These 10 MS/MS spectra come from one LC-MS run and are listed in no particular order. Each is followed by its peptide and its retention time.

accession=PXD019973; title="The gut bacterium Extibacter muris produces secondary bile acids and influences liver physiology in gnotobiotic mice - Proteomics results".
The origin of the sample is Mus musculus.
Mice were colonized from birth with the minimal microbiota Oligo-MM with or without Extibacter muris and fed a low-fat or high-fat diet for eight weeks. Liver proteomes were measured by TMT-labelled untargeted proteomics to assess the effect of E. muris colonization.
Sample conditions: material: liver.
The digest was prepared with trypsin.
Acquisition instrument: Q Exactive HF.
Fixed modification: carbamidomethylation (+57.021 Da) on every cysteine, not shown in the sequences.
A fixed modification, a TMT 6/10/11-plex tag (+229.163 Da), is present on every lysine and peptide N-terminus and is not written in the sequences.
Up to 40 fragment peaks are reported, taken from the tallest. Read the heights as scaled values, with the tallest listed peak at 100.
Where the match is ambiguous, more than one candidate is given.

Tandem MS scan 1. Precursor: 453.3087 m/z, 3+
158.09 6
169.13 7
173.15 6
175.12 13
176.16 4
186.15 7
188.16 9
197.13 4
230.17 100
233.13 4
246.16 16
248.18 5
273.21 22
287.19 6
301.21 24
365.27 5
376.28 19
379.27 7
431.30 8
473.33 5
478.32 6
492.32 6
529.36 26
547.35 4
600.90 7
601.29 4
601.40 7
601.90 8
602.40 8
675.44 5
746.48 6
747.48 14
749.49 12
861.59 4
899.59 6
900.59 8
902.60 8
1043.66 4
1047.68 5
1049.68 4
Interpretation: APVAGKK
Estimated confidence: fairly high, 95%
Ions assigned:
158.09 6 ?
169.13 7 ?
173.15 6 ?
175.12 13 ?
176.16 4 ?
186.15 7 ?
188.16 9 ?
197.13 4 ?
230.17 100 whole tag
233.13 4 ?
246.16 16 ?
248.18 5 ?
273.21 22 a1
287.19 6 ?
301.21 24 b1
365.27 5 ?
376.28 19 y1
379.27 7 ?
431.30 8 y4^2
473.33 5 ?
478.32 6 ?
492.32 6 ?
529.36 26 y6^2
547.35 4 ?
600.90 7 ?
601.29 4 ?
601.40 7 ?
601.90 8 ?
602.40 8 ?
675.44 5 ?
746.48 6 ?
747.48 14 ?
749.49 12 ?
861.59 4 y4
899.59 6 ?
900.59 8 ?
902.60 8 ?
1043.66 4 ?
1047.68 5 ?
1049.68 4 ?
Recorded at 35.4 min

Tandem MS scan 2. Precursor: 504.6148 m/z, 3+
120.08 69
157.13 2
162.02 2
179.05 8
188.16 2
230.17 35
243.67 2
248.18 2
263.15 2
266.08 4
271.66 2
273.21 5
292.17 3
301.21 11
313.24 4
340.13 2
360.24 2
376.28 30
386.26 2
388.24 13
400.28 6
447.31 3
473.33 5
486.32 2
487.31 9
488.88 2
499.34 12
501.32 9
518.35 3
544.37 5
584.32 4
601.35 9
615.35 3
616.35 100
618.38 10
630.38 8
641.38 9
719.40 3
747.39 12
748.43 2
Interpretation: ASLDMFNQK
Estimated confidence: high, 99%
Ions assigned:
120.08 69 F immonium
157.13 2 ?
162.02 2 ?
179.05 8 ?
188.16 2 ?
230.17 35 whole tag
243.67 2 ?
248.18 2 ?
263.15 2 ?
266.08 4 ?
271.66 2 ?
273.21 5 a1
292.17 3 ?
301.21 11 b1
313.24 4 ?
340.13 2 ?
360.24 2 a2
376.28 30 y1
386.26 2 ?
388.24 13 b2
400.28 6 ?
447.31 3 ?
473.33 5 a3
486.32 2 y2-18
487.31 9 y2-17
488.88 2 ?
499.34 12 ?
501.32 9 b3
518.35 3 ?
544.37 5 ?
584.32 4 ?
601.35 9 y3-17
615.35 3 ?
616.35 100 b4
618.38 10 y3
630.38 8 ?
641.38 9 ?
719.40 3 a5
747.39 12 b5
748.43 2 y4-17
Recorded at 73.1 min

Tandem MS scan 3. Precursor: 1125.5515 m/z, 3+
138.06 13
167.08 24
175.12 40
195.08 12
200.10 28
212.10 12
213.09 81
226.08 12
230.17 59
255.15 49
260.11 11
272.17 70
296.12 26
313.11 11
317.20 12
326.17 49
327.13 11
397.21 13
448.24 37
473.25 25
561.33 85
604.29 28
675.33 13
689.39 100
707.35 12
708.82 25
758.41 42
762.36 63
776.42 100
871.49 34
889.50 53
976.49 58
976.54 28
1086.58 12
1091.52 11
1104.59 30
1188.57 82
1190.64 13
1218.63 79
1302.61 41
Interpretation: SMLQSLSQNPDLAAQMQNPDTLSAMSNPR
Estimated confidence: high, 99%
Ions assigned:
138.06 13 ?
167.08 24 ?
175.12 40 y1
195.08 12 ?
200.10 28 int. AQ
212.10 12 int. NP
213.09 81 int. PD
226.08 12 ?
230.17 59 whole tag
255.15 49 y2-17
260.11 11 int. QM
272.17 70 y2
296.12 26 ?
313.11 11 ?
317.20 12 b1
326.17 49 int. PDL
327.13 11 int. NPD
397.21 13 int. PDLA
448.24 37 b2
473.25 25 y4
561.33 85 b3
604.29 28 y5
675.33 13 y6
689.39 100 b4
707.35 12 ?
708.82 25 ?
758.41 42 b5-18
762.36 63 y7
776.42 100 b5
871.49 34 b6-18
889.50 53 b6
976.49 58 y9
976.54 28 b7
1086.58 12 b8-18
1091.52 11 y10
1104.59 30 b8
1188.57 82 y11
1190.64 13 a9
1218.63 79 b9
1302.61 41 y12
Recorded at 95.5 min

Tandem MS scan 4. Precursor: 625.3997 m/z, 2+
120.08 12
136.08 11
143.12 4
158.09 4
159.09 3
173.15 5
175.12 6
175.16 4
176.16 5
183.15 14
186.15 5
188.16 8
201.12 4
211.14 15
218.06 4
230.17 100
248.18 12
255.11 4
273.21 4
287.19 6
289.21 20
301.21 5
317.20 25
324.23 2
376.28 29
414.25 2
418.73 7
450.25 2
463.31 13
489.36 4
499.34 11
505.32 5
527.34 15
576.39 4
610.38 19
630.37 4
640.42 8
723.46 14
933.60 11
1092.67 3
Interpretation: SPIIFSK
Estimated confidence: high, 99%
Ions assigned:
120.08 12 F immonium
136.08 11 ?
143.12 4 ?
158.09 4 ?
159.09 3 ?
173.15 5 ?
175.12 6 ?
175.16 4 ?
176.16 5 ?
183.15 14 int. PI-28
186.15 5 ?
188.16 8 ?
201.12 4 ?
211.14 15 int. PI
218.06 4 ?
230.17 100 whole tag
248.18 12 ?
255.11 4 ?
273.21 4 ?
287.19 6 ?
289.21 20 a1
301.21 5 ?
317.20 25 b1
324.23 2 int. PII
376.28 29 y1
414.25 2 b2
418.73 7 ?
450.25 2 ?
463.31 13 y2
489.36 4 ?
499.34 11 a3
505.32 5 ?
527.34 15 b3
576.39 4 ?
610.38 19 y3
630.37 4 ?
640.42 8 b4
723.46 14 y4
933.60 11 y6
1092.67 3 ?
Recorded at 70.8 min

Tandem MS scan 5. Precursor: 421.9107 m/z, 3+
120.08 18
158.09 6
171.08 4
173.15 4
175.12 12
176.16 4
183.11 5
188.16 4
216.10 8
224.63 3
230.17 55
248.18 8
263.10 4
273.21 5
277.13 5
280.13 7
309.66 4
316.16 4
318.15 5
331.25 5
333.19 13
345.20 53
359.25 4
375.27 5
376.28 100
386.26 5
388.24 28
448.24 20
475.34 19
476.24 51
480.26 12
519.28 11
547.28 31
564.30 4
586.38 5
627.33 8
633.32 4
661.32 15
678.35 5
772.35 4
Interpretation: DMANQVK
Estimated confidence: high, 99%
Ions assigned:
120.08 18 ?
158.09 6 ?
171.08 4 ?
173.15 4 ?
175.12 12 ?
176.16 4 ?
183.11 5 ?
188.16 4 ?
216.10 8 ?
224.63 3 ?
230.17 55 whole tag
248.18 8 ?
263.10 4 ?
273.21 5 ?
277.13 5 ?
280.13 7 ?
309.66 4 ?
316.16 4 ?
318.15 5 ?
331.25 5 ?
333.19 13 ?
345.20 53 b1
359.25 4 y1-17
375.27 5 ?
376.28 100 y1
386.26 5 ?
388.24 28 ?
448.24 20 a2
475.34 19 y2
476.24 51 b2
480.26 12 ?
519.28 11 a3
547.28 31 b3
564.30 4 ?
586.38 5 y3-17
627.33 8 ?
633.32 4 a4
661.32 15 b4
678.35 5 ?
772.35 4 b5-17
Recorded at 42.5 min

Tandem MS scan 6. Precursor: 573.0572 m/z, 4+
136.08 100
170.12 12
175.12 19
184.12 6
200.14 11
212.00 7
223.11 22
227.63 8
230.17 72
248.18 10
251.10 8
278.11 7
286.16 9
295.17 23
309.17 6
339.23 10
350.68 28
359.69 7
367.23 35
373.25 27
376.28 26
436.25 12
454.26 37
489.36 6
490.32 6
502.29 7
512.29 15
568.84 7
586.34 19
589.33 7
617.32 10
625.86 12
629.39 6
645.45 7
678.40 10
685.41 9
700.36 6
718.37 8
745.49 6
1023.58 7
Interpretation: HSYTASYNIYDVNKR
Estimated confidence: high, 99%
Ions assigned:
136.08 100 Y immonium
170.12 12 ?
175.12 19 y1
184.12 6 b1^2
200.14 11 ?
212.00 7 ?
223.11 22 int. SY-28
227.63 8 b2^2
230.17 72 whole tag
248.18 10 ?
251.10 8 int. SY
278.11 7 int. YN
286.16 9 ?
295.17 23 ?
309.17 6 b3^2
339.23 10 a1
350.68 28 b4-18^2
359.69 7 b4^2
367.23 35 b1
373.25 27 y4^2
376.28 26 ?
436.25 12 b2-18
454.26 37 b2
489.36 6 ?
490.32 6 ?
502.29 7 ?
512.29 15 y6^2
568.84 7 y7^2
586.34 19 ?
589.33 7 a3
617.32 10 b3
625.86 12 y8^2
629.39 6 y3-17
645.45 7 ?
678.40 10 ?
685.41 9 ?
700.36 6 b4-18
718.37 8 b4
745.49 6 y4
1023.58 7 y6
Recorded at 51.2 min

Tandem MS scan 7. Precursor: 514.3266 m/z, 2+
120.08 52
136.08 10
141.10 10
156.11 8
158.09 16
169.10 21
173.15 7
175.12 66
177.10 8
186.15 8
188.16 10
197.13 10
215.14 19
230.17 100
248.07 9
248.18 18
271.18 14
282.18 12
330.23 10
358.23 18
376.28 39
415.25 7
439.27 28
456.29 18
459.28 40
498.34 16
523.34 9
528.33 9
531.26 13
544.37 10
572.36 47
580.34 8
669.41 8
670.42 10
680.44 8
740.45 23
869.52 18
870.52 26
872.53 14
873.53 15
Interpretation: QTLPAIR
Estimated confidence: high, 98%
Ions assigned:
120.08 52 ?
136.08 10 ?
141.10 10 ?
156.11 8 ?
158.09 16 y1-17
169.10 21 ?
173.15 7 ?
175.12 66 y1
177.10 8 ?
186.15 8 ?
188.16 10 ?
197.13 10 ?
215.14 19 ?
230.17 100 whole tag
248.07 9 ?
248.18 18 ?
271.18 14 y2-17
282.18 12 int. LPA
330.23 10 a1
358.23 18 b1
376.28 39 ?
415.25 7 ?
439.27 28 y4-17
456.29 18 y4
459.28 40 b2
498.34 16 ?
523.34 9 ?
528.33 9 ?
531.26 13 ?
544.37 10 a3
572.36 47 b3
580.34 8 ?
669.41 8 b4
670.42 10 y6
680.44 8 ?
740.45 23 b5
869.52 18 ?
870.52 26 ?
872.53 14 ?
873.53 15 ?
Recorded at 48.4 min

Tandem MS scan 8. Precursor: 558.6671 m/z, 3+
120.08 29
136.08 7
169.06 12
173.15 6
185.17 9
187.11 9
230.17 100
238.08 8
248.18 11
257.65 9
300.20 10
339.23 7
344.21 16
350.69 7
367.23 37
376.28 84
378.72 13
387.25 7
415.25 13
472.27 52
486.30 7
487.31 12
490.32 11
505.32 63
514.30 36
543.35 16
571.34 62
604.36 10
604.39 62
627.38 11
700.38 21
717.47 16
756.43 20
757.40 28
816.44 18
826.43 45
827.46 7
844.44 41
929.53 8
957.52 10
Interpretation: NAGVEGSLIVEK
Estimated confidence: high, 99%
Ions assigned:
120.08 29 ?
136.08 7 ?
169.06 12 ?
173.15 6 ?
185.17 9 ?
187.11 9 ?
230.17 100 whole tag
238.08 8 ?
248.18 11 ?
257.65 9 ?
300.20 10 ?
339.23 7 ?
344.21 16 b1
350.69 7 ?
367.23 37 ?
376.28 84 y1
378.72 13 ?
387.25 7 a2
415.25 13 b2
472.27 52 b3
486.30 7 ?
487.31 12 y2-18
490.32 11 ?
505.32 63 y2
514.30 36 ?
543.35 16 a4
571.34 62 b4
604.36 10 ?
604.39 62 y3
627.38 11 ?
700.38 21 b5
717.47 16 y4
756.43 20 ?
757.40 28 b6
816.44 18 a7
826.43 45 b7-18
827.46 7 ?
844.44 41 b7
929.53 8 a8
957.52 10 b8
Recorded at 66.4 min

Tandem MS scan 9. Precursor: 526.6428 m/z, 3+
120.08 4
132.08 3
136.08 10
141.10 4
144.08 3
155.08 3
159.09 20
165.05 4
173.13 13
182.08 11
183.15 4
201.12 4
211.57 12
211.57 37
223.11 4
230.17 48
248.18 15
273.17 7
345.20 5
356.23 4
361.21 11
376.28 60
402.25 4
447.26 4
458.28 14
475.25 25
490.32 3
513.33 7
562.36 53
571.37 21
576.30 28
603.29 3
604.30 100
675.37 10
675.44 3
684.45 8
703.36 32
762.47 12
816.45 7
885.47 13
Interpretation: MNEVISLWK
Estimated confidence: high, 99%
Ions assigned:
120.08 4 ?
132.08 3 ?
136.08 10 ?
141.10 4 ?
144.08 3 ?
155.08 3 ?
159.09 20 W immonium
165.05 4 ?
173.13 13 int. IS-28
182.08 11 ?
183.15 4 ?
201.12 4 int. IS
211.57 12 ?
211.57 37 ?
223.11 4 ?
230.17 48 whole tag
248.18 15 ?
273.17 7 y2-17^2
345.20 5 ?
356.23 4 ?
361.21 11 b1
376.28 60 y1
402.25 4 ?
447.26 4 a2
458.28 14 ?
475.25 25 b2
490.32 3 ?
513.33 7 ?
562.36 53 y2
571.37 21 ?
576.30 28 a3
603.29 3 ?
604.30 100 b3
675.37 10 a4
675.44 3 y3
684.45 8 ?
703.36 32 b4
762.47 12 y4
816.45 7 b5
885.47 13 b6-18
Recorded at 95.3 min

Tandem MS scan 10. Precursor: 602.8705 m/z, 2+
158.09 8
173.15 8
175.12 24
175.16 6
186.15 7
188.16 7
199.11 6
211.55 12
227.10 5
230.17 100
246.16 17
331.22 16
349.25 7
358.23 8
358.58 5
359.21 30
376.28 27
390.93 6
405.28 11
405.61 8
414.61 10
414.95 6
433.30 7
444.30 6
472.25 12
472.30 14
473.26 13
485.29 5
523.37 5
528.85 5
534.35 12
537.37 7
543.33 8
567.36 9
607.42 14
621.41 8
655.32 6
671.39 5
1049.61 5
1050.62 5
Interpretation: ELAQGTK
Estimated confidence: high, 98%
Ions assigned:
158.09 8 ?
173.15 8 ?
175.12 24 ?
175.16 6 ?
186.15 7 ?
188.16 7 ?
199.11 6 ?
211.55 12 ?
227.10 5 ?
230.17 100 whole tag
246.16 17 ?
331.22 16 a1
349.25 7 ?
358.23 8 ?
358.58 5 ?
359.21 30 b1
376.28 27 y1
390.93 6 ?
405.28 11 ?
405.61 8 ?
414.61 10 ?
414.95 6 ?
433.30 7 ?
444.30 6 a2
472.25 12 ?
472.30 14 b2
473.26 13 ?
485.29 5 ?
523.37 5 ?
528.85 5 ?
534.35 12 y3
537.37 7 ?
543.33 8 b3
567.36 9 ?
607.42 14 ?
621.41 8 ?
655.32 6 ?
671.39 5 b4
1049.61 5 ?
1050.62 5 ?
Recorded at 39.0 min